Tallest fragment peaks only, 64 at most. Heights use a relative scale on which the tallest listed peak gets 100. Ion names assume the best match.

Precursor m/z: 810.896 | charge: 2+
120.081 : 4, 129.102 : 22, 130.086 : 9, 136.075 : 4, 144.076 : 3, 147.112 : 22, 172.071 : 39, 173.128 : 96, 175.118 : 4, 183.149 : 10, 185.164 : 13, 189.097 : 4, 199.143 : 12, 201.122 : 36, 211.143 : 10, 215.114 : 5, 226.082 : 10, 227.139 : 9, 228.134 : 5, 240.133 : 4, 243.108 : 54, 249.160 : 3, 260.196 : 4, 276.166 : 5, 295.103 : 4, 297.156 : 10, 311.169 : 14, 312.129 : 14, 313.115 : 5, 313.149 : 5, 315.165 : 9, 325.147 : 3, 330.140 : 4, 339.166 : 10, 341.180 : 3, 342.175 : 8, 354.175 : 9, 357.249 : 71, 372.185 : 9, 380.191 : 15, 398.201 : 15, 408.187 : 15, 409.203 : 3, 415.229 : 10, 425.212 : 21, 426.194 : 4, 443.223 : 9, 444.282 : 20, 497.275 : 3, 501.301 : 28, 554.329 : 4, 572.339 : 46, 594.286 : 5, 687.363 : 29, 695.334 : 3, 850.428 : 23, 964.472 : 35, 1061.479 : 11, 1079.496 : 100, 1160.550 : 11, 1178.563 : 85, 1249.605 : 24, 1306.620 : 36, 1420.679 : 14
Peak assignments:
y1+ 147.112
y2+ 260.196
y3+ 357.249
y4+ 444.282
y5+ 501.301
y6+ 572.339
y7+ 687.363
y8+ 850.428
y9+ 964.472
y10+ 1079.496
y11+ 1178.563
y12+ 1249.605
y13+ 1306.620
y14+ 1420.679
b2+ 201.122
b3+ 315.165
b4+ 372.185
b5+ 443.223
y1-H2O+ 129.102
y1-NH3+ 130.086
y6-H2O+ 554.329
y10-H2O+ 1061.479
y11-H2O+ 1160.550
b3-H2O+ 297.156
b4-H2O+ 354.175
b5-H2O+ 425.212
b5-NH3+ 426.194
a2+ 173.128
a5+ 415.229
internal NG-CO 144.076
internal NG 172.071
internal PI-CO 183.149
internal PI 211.143
internal LN 228.134
internal NGA 243.108
internal AGSP 313.149
internal NGAV 342.175
Y immonium 136.075
Best hit: SLNGAVDNYDAGSPIK (99%)
Modified residues: none | Molecular formula: C69H109N19O26 | Calculated mass: 1619.7791 Da | Backbone bonds with an ion: 14 of 15 | Precursor neutral mass: 1619.777 Da | Residues whose order the peaks leave open: S1-L2

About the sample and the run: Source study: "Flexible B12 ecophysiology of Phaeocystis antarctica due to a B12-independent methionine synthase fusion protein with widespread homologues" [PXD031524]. Organism of origin: Phaeocystis antarctica. Peptides were produced with trypsin as the protease. Spectra were acquired on Q Exactive.